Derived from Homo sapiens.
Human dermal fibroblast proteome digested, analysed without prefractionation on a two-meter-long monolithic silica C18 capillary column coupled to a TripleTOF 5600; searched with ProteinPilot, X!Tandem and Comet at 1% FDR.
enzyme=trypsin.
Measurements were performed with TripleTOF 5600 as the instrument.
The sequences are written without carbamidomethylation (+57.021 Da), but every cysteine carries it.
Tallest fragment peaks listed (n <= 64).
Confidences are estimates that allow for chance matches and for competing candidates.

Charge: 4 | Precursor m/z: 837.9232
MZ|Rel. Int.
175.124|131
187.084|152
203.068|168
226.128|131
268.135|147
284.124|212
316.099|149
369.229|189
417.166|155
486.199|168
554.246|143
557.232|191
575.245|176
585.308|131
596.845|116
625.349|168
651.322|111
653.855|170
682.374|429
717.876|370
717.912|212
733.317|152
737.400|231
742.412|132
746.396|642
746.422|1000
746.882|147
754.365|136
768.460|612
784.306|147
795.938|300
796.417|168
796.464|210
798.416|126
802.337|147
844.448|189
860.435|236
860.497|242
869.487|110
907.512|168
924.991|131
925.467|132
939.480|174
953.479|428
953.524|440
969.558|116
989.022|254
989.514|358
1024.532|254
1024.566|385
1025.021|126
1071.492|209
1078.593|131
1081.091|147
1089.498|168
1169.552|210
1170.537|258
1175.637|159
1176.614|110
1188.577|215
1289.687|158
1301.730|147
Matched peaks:
596.845  y13++
625.349  y14++
653.855  y15++
682.374  y16++
717.876  y17++
746.396  y18++
795.938  y19++
860.435  y20++
924.991  y21++
953.479  y22++
989.022  y23++
1024.532  y24++
925.467  y32+++
203.068  b2
417.166  b4
575.245  b6
733.317  b8
907.512  y9-NH3
1078.593  y12-NH3
1175.637  y13-NH3
1289.687  y15-NH3
737.400  y18-H2O++
284.124  b3-H2O
557.232  b6-H2O
802.337  b9-H2O
1170.537  b13-H2O
First choice: DSVDSAGTSPTAVLAAGEEVGAGGGPGGGRPGAGTPLR [90%]
Mods: none; Calculated mass: 3347.6342 Da; Backbone bonds with an ion: 16 of 37; Taxon: Homo sapiens; Precursor neutral mass: 3347.664 Da